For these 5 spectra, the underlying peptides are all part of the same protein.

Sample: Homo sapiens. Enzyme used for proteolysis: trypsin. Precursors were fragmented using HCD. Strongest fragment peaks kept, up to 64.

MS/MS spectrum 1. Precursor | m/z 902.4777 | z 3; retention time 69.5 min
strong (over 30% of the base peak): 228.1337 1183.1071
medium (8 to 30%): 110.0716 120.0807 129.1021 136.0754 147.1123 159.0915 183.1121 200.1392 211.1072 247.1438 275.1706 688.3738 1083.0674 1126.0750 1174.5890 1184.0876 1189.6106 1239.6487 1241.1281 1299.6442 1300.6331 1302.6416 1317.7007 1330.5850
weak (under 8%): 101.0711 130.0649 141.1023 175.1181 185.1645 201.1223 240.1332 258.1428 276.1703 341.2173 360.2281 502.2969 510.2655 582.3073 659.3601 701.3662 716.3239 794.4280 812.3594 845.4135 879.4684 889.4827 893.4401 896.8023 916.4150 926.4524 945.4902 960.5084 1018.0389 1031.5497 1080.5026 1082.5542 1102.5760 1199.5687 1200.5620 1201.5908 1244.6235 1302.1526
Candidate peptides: {"INLNSEEEALFKKSAETLWNIQK": 0.99}
Fragment matches:
mz,ion
101.0711,immonium Q
120.0807,immonium F
129.1021,y1-H2O
147.1123,y1
159.0915,immonium W
200.1392,a2
211.1072,b2-NH3
228.1337,b2
258.1428,y2-NH3
275.1706,y2
276.1703,int(FK)
341.2173,b3
502.2969,y4
659.3601,y11²⁺
688.3738,y5
893.4401,b16-H2O²⁺
896.8023,p-NH3³⁺
1018.0389,y17²⁺
1031.5497,y8
1082.5542,y18²⁺
1102.5760,y9
1126.0750,y19²⁺
1174.5890,y20-NH3²⁺
1183.1071,y20²⁺
1189.6106,y10
1239.6487,y21²⁺
1317.7007,y11

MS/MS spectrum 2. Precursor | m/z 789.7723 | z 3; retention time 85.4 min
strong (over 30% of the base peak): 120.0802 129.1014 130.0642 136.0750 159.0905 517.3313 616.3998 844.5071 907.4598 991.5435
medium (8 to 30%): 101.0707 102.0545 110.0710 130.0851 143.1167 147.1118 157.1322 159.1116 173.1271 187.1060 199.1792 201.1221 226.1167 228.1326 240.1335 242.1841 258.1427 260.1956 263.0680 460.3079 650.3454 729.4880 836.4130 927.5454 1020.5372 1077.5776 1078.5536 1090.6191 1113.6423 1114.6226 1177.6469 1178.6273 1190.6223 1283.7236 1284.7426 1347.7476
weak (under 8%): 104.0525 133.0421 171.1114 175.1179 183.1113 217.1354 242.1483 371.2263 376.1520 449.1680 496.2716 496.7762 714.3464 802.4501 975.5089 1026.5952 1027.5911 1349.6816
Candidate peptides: {"LKGYTSWAIGLSVM(ox)DLVGSILK": 0.99}
Fragment matches:
mz,ion
104.0525,immonium M
129.1014,y1-H2O
130.0851,y1-NH3
136.0750,immonium Y
143.1167,int(IG-CO)
147.1118,y1
159.0905,immonium W
159.1116,int(SV-CO)
171.1114,int(IG)
173.1271,int(LS-CO)
183.1113,int(LS-H2O)
187.1060,int(SV)
201.1221,int(LS)
240.1335,int(GLS-H2O)
242.1483,int(AIG)
242.1841,b2
258.1427,int(GLS)
260.1956,y2
263.0680,int(M(ox)D)
371.2263,int(IGLS)
376.1520,int(M(ox)DL)
449.1680,int(SVM(ox)D)
460.3079,y4
496.2716,y9²⁺
496.7762,y9²⁺ 13C
517.3313,y5
616.3998,y6
650.3454,b6
729.4880,y7
836.4130,b7
844.5071,y8
907.4598,b8
927.5454,y9-CH4SO
991.5435,y9
1020.5372,b9
1077.5776,b10
1090.6191,y10
1113.6423,y11-CH4SO
1177.6469,y11
1347.7476,y13

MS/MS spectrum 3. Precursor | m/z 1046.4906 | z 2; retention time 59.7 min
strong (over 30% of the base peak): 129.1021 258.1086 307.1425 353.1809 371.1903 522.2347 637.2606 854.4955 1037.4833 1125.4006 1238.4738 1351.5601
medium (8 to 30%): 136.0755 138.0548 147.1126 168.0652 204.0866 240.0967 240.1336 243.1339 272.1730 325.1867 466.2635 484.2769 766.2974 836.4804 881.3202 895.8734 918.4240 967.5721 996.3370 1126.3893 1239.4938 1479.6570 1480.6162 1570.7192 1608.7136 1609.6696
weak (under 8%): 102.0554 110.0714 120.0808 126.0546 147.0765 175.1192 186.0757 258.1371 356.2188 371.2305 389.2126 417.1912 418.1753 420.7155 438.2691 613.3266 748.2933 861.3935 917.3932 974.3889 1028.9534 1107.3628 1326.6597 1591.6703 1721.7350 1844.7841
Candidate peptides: {"EQLIEKLIEDDEN(deam)SQC(cam)K": 0.99}
Fragment matches:
mz,ion
102.0554,a1
129.1021,y1-H2O
147.1126,y1
240.0967,b2-H2O
243.1339,int(IE)
258.1086,b2
307.1425,y2
353.1809,b3-H2O
356.2188,int(LIE)
371.1903,b3
371.2305,int(IEK)
417.1912,y3-H2O
418.1753,y3-NH3
466.2635,b4-H2O
484.2769,b4
522.2347,y4
613.3266,b5
637.2606,y5
748.2933,y6-H2O
766.2974,y6
836.4804,b7-H2O
854.4955,b7
861.3935,y14²⁺
881.3202,y7
967.5721,b8
1037.4833,p-H2O²⁺
1125.4006,y9
1238.4738,y10
1326.6597,b11
1351.5601,y11
1479.6570,y12
1570.7192,b13
1591.6703,y13-NH3
1608.7136,y13

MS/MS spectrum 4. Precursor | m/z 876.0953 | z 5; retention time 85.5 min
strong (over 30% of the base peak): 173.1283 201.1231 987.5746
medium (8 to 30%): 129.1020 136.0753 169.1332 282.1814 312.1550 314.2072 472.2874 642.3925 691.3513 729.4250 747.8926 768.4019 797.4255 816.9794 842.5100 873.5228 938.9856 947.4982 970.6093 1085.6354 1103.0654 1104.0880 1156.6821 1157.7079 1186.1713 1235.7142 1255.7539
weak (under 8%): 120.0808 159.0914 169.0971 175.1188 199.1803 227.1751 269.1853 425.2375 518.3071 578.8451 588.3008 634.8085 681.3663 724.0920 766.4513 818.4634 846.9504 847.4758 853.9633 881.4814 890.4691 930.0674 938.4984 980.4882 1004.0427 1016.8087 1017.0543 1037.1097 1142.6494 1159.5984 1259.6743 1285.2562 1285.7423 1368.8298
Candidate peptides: {"SIIPAIVHYSPDC(cam)KILVVSNPVDILTYIVWKISGLPVTR": 0.99}
Fragment matches:
mz,ion
136.0753,immonium Y
159.0914,immonium W
169.0971,int(PA)
173.1283,a2
175.1188,y1
199.1803,int(II-CO)
201.1231,b2
227.1751,int(II)
282.1814,int(IPA)
312.1550,int(PVD)
314.2072,b3
425.2375,int(PVDI)
472.2874,y4
518.3071,int(PAIVH)
578.8451,y10²⁺
642.3925,y6
724.0920,y19³⁺
729.4250,y7
766.4513,y13²⁺
816.9794,y14²⁺
842.5100,y8
873.5228,y15²⁺
930.0674,y16²⁺
970.6093,y9
987.5746,y17²⁺
1037.1097,y18²⁺
1085.6354,y19²⁺
1104.0880,b20²⁺
1142.6494,y20²⁺
1156.6821,y10
1186.1713,y21²⁺
1235.7142,y22²⁺
1255.7539,y11
1259.6743,b23²⁺
1368.8298,y12

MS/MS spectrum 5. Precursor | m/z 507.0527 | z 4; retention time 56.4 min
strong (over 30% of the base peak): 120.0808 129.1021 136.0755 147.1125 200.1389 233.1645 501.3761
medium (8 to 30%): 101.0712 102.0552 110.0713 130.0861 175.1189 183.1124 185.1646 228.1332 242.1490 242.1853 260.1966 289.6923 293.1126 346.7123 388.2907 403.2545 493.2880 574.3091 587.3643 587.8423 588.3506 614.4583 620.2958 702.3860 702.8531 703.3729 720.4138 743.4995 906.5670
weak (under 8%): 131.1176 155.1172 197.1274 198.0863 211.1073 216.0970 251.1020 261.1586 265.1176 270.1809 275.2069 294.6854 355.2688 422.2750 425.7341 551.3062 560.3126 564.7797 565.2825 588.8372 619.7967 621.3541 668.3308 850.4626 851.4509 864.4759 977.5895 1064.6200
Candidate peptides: {"NIHKQVIQSAYEIIKLK": 0.99}
Fragment matches:
mz,ion
101.0712,immonium Q
102.0552,immonium E
110.0713,immonium H
129.1021,y1-H2O
130.0861,y1-NH3
136.0755,immonium Y
147.1125,y1
198.0863,int(QS-H2O)
200.1389,a2
211.1073,b2-NH3
216.0970,int(QS)
228.1332,b2
242.1490,int(IQ)
242.1853,y2-H2O
260.1966,y2
265.1176,int(YE-CO)
293.1126,int(YE)
355.2688,int(IIK)
388.2907,y3
493.2880,b4
501.3761,y4
551.3062,b10-H2O²⁺
560.3126,b10²⁺
587.8423,y10-H2O²⁺
614.4583,y5
621.3541,b5
720.4138,b6
743.4995,y6
906.5670,y7
977.5895,y8
1064.6200,y9

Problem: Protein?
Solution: L-lactate dehydrogenase C chain (LDHC, P07864).

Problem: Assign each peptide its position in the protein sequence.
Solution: EQLIEKLIEDDENSQCK (6-22), SIIPAIVHYSPDCKILVVSNPVDILTYIVWKISGLPVTR (119-157), NIHKQVIQSAYEIIKLK (229-245), LKGYTSWAIGLSVMDLVGSILK (244-265), INLNSEEEALFKKSAETLWNIQK (306-328).

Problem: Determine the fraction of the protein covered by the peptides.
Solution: 116 of 332 residues, which is 35%.